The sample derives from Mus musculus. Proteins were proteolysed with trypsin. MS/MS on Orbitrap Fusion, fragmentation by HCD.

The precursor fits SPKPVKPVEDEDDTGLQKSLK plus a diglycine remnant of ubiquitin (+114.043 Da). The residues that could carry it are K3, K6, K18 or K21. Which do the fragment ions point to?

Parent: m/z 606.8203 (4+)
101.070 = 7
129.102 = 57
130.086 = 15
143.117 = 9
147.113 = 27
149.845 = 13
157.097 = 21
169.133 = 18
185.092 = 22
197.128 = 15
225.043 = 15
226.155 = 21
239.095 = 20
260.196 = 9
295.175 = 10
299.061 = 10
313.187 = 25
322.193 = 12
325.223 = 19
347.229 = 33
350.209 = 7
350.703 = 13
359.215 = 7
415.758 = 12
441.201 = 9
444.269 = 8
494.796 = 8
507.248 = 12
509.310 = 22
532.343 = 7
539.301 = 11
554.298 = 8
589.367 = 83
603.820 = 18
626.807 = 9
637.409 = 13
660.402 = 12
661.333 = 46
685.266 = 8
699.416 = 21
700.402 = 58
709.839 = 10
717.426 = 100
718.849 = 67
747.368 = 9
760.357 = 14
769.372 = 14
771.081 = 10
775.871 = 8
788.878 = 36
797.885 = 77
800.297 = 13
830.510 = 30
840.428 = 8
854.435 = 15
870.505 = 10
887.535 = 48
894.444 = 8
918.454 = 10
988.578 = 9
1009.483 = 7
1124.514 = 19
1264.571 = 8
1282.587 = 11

It is on K18, making the peptide SPKPVKPVEDEDDTGLQK(gg)SLK. Compatible with y1 at 147.113, y2 at 260.196 and y3 at 347.229: K18. Not compatible: K21. ion(s): y4 at 589.367, y5 at 717.426 and b15^2 at 797.885 | fits: K18 | does not fit: K6. Modification at K18 explains y4 at 589.367, y5 at 717.426 and b15^2 at 797.885; modification at K3 does not.

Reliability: high
Fragment matches:
101.070 imm(Q)
129.102 y1-18
130.086 y1-17
147.113 y1
157.097 b3^2
185.092 b2
197.128 y4^3
226.155 int. PK
260.196 y2
295.175 b3-18
313.187 b3
325.223 int. KPV
347.229 y3
350.209 y5-18^2
350.703 y5-17^2
359.215 y5^2
415.758 y6^2
441.201 int. PVED
444.269 y7^2
494.796 y8^2
509.310 b5
539.301 b10^2
589.367 y4
603.820 b11^2
637.409 b6
661.333 b12^2
685.266 int. PVEDED
699.416 y5-18
700.402 y5-17
709.839 b13-18^2
717.426 y5
718.849 b13^2
769.372 b14^2
788.878 b15-18^2
797.885 b15^2
830.510 y6
870.505 y7-17
887.535 y7
894.444 y15^2
918.454 b17^2
988.578 y8